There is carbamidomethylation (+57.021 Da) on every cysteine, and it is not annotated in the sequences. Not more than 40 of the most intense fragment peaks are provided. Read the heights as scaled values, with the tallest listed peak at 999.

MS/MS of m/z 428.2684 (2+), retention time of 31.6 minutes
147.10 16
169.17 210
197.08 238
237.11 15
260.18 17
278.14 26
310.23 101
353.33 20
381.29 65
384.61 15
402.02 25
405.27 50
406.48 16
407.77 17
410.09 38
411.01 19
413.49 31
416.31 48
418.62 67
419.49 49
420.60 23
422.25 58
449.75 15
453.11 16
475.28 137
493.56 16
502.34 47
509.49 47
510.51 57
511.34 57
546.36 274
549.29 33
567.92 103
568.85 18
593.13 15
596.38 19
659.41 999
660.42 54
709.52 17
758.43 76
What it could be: {"VPAIKEAK": "80%", "none of these": "20%"}
Neutral mass: 854.522 Da
Assigned peaks:
* 659.41 = y6
* 197.08 = b2
* 169.17 = a2
* 475.28 = y4
* 381.29 = b4
* 660.42 = y6 iso1
* 509.49 = b5
* 147.10 = y1

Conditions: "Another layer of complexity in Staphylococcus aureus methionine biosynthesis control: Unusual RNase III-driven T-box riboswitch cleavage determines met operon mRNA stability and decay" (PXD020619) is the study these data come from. Species of origin: Staphylococcus aureus subsp. aureus str. Newman. The digesting enzyme was trypsin. The fragments were produced by CID. Fragment tolerance: 0.5 m/z.